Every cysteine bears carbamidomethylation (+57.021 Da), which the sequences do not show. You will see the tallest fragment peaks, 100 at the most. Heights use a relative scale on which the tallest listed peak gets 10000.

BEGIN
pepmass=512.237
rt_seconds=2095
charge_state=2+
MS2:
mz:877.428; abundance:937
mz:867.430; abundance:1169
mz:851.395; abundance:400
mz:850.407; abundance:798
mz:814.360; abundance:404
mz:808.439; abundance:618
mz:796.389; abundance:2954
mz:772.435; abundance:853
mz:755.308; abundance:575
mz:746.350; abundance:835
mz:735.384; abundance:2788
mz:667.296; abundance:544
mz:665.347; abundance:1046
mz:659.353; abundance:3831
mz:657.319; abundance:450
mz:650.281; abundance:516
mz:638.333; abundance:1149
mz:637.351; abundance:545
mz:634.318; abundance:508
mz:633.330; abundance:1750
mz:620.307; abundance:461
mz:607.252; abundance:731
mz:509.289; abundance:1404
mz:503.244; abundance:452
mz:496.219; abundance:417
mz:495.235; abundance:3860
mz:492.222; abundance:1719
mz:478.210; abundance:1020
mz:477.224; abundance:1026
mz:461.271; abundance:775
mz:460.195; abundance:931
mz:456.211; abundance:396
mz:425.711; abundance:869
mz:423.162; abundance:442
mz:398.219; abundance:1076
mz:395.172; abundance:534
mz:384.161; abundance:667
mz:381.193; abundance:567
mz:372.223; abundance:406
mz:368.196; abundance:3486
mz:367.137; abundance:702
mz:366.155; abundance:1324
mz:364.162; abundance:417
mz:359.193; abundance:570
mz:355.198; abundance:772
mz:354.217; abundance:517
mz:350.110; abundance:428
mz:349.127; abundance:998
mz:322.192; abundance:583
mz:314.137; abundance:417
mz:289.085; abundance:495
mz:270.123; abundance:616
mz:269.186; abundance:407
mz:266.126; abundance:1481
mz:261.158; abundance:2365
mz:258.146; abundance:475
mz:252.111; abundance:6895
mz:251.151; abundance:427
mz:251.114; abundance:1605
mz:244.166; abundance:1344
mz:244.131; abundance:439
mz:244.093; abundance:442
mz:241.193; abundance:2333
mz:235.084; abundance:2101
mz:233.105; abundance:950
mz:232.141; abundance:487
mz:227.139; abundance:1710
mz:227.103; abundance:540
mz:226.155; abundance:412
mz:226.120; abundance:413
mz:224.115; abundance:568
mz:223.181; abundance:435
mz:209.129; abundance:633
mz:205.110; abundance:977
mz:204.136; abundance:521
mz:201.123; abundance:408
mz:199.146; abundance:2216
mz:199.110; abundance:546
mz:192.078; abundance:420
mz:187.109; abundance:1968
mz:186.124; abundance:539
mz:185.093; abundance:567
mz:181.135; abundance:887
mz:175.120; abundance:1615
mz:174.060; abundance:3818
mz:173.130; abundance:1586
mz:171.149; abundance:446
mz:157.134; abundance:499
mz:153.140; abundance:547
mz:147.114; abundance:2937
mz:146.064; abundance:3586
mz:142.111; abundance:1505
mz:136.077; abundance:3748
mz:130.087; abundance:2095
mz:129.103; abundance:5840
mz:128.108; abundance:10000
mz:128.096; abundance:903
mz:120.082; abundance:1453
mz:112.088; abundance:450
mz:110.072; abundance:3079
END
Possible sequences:
- (+42.01)-MDPEHQPK [99%]
Chemical formula: C43H66N12O15S
Calculated mass: 1022.4491 Da
Intensity explained: 31%
Cleavages seen: 7 of 7
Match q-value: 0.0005
From protein: Rho GTPase-activating protein 1 (A0A8R2LUN2)
Residues: 1-8
Species: Bombyx mori
Precursor neutral mass: 1022.459 Da
Peaks accounted for: 129.103 = y1-H2O, 174.060 = b1, 146.064 = a1, 368.196 = y6²⁺, 110.072 = immonium H, 147.114 = y1, 735.384 = y6, 130.087 = y1-NH3, 492.222 = int(PEHQ), 227.139 = y2-NH3, 509.289 = y4, 244.166 = y2, 638.333 = y5, 425.711 = y7²⁺, 850.407 = y7, 355.198 = y3-NH3, 359.193 = y6-H2O²⁺, 395.172 = int(EHQ), 354.217 = y3-H2O, 289.085 = b2, 620.307 = y5-H2O, 364.162 = int(PEH), 226.155 = y2-H2O, 372.223 = y3

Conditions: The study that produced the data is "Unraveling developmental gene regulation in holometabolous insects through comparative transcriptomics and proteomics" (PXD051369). Derived from Bombyx mori. The peptides come from proteins digested with trypsin. The instrument in this experiment was Orbitrap Exploris 480; ions were fragmented by HCD.